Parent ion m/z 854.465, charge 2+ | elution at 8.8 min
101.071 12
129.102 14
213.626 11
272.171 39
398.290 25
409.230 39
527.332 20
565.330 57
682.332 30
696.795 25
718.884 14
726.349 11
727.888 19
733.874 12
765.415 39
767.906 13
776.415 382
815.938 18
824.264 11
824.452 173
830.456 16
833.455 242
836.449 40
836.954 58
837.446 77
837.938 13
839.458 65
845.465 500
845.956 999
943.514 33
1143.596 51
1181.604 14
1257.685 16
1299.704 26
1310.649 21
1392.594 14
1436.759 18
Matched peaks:
mz,ion
272.171,y2
398.290,b3
409.230,y3
527.332,b4
565.330,y4
718.884,b12++
733.874,y12++
765.415,y6
845.465,precursor-H2O++
845.956,precursor-NH3++
943.514,b8
1143.596,b10
1181.604,y10
1299.704,b11
1310.649,y11
1436.759,b12
Possible identities:
1) KIRESLSEAERHPR - 99%
Elemental formula: C71H122N26O23
Calculated mass: 1706.9176 Da
Share of listed intensity explained: 60%
Bond coverage: 7 of 13
Protein match: Uncharacterized protein (Amuc_1426, B2UKX5)
Protein positions: 105-118
Observed mass: 1706.915 Da
Residues whose order the peaks leave open: K1-I2, S5-E8, A9-E10, P13-R14

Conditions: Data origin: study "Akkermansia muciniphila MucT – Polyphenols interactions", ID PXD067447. Sampled organism(s): Akkermansia muciniphila ATCC BAA-835. The sample: strain: MucT (ATCC BAA-835); material: cells; medium: basal medium; treatment: vehicle control; time: 21 h. Digestion protease: trypsin. Instrument used: Orbitrap Exploris 480. Fragmentation used: HCD.